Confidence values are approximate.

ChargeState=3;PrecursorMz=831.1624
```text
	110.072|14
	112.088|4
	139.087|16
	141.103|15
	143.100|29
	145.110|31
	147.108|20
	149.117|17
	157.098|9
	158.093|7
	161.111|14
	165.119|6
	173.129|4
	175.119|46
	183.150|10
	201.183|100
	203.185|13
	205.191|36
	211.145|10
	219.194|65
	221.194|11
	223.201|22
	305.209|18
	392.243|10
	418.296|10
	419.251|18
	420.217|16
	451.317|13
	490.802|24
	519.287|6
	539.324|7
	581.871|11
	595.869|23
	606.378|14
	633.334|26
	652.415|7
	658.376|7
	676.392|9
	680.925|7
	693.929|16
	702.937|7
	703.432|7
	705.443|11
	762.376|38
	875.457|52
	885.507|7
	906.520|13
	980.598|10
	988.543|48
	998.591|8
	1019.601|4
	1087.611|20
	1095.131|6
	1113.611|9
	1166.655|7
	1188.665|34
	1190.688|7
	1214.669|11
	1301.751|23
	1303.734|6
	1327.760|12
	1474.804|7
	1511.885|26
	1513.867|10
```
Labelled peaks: 175.12 is y1, 420.22 is y4, 519.29 is y5, 633.33 is y6, 762.38 is y7, 875.46 is y8, 988.54 is y9, 1087.61 is y10, 1188.67 is y11, 1301.75 is y12, 1511.89 is y14, 419.25 is b1, 980.60 is b3, 490.80 is b3++, 539.32 is b4++, 595.87 is b5++, 652.42 is b6++, 702.94 is b7++, 158.09 is y1-NH3, 693.93 is b7-H2O++, 183.15 is internal PI-CO, 211.15 is internal PI, 112.09 is Imm-R-NH3
Potential peptides: {"[iTRAQ8plex]-NK[iTRAQ8plex]EPILTVLLENVSTGR": "near certain"}
Mods: an iTRAQ 8-plex tag on the N-terminus and an iTRAQ 8-plex tag on K2
Formula: C96[13C]14H191N29[15N]2O33
Bonds covered: 13 of 16
Measured neutral mass: 2490.465 Da
Order not shown by the fragments: K2-E3, S14-G16
Probably mixed in: [iTRAQ8plex]-STLVNSLFLTDLYK[iTRAQ8plex]DR (3+), giving 606.38 is b3, 705.44 is b4, 885.51 is y4, 906.52 is b6, 998.59 is y5, 1019.60 is b7, 1214.67 is y7, 1327.76 is y8

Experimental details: The sample was obtained from Acanthochromis polyacanthus. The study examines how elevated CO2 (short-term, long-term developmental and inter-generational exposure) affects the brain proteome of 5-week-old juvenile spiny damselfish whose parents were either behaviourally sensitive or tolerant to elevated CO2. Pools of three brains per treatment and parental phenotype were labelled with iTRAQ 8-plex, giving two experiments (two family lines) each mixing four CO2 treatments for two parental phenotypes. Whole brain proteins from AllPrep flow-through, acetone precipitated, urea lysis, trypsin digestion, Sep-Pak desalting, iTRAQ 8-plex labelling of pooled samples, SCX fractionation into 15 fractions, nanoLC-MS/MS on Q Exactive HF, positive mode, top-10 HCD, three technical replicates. Recorded for this sample: material: whole brain; time: juvenile, 5 weeks old; extract: protein, tryptic peptides, SCX fractionated; mixed channels: control and elevated CO2 (short-term, long-term, inter-generational) for sensitive and tolerant parental phenotypes. Protease: trypsin. Which instrument? Q Exactive HF.